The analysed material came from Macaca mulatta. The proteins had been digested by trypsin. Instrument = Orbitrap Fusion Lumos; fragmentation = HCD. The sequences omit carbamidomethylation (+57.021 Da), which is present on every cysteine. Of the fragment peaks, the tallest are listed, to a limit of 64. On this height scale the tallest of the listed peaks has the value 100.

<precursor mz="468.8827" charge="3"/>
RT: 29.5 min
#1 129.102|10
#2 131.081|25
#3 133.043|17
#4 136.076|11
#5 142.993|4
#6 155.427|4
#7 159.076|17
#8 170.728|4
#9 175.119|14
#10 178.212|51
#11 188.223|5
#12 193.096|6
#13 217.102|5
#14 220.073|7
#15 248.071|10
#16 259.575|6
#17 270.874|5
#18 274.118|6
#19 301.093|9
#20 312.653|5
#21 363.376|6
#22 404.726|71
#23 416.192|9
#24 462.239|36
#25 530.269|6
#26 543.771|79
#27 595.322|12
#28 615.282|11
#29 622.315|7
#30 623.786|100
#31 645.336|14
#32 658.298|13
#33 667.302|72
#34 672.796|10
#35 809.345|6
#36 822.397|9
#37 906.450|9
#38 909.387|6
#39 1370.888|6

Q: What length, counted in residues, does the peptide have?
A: 12 residues long.

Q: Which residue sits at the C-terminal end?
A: Arginine, written R.

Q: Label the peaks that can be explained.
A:
- y1 +R, 175.119
- y5, 595.322
- y7^2 +GR, 404.726
- y8^2 +D, 462.239
- y9^2 +Y, 543.771
- y10^2 +C, 623.786
- y10^3, 416.192
- y11^2 +S, 667.302
- b2 +AS, 159.076
- y8-NH3, 906.450
- y11-H2O^2, 658.298
- b3-H2O, 301.093
- a2, 131.081
- SC-CO internal, 220.073
- SC internal, 248.071
- imm(C(cam)), 133.043
- imm(Y), 136.076

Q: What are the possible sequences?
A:
1. ASCYDGRGLSYR [almost certain, 99%]